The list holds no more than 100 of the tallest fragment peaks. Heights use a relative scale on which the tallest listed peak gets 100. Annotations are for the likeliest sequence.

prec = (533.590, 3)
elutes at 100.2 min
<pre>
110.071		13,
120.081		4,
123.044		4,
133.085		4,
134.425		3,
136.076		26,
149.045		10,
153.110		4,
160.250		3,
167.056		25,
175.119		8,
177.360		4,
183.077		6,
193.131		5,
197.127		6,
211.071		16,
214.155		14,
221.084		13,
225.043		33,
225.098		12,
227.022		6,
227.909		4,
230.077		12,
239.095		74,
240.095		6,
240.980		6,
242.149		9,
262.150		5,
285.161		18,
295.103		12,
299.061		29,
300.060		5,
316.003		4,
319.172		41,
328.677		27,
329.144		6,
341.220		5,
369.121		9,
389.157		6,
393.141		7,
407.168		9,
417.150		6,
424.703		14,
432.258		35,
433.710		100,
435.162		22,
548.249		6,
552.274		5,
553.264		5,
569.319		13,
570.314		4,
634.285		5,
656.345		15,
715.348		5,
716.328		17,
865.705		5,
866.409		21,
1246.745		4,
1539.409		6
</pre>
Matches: no peptide assigned
Precursor neutral mass: 1597.748 Da

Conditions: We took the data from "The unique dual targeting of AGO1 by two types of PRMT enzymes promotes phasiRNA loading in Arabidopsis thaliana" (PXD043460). Sample: Arabidopsis thaliana. Sample conditions: extract: in-gel trypsin digest. The sample was digested using trypsin. Instrument | Q Exactive.